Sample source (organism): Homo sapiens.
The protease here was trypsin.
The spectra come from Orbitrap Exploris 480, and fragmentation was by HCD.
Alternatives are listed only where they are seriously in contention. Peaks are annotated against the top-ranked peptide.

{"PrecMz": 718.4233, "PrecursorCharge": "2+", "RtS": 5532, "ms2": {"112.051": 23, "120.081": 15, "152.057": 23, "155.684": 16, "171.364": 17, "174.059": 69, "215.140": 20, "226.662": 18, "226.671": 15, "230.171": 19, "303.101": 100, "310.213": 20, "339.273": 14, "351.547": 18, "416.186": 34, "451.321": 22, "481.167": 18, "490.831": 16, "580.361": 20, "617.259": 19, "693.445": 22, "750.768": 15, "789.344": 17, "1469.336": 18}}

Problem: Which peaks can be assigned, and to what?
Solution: 451.32: y1 +K[TMTpro]; 580.36: y2 +E; 693.45: y3 +L; 174.06: b1 +[Acetyl]-M; 303.10: b2 +E; 416.19: b3 +L; 215.14: IT internal

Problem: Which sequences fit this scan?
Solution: [Acetyl]-MELITILEK[TMTpro]
Probability correct: 99%
Runners-up: none found

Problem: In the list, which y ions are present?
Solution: y1, y2 and y3.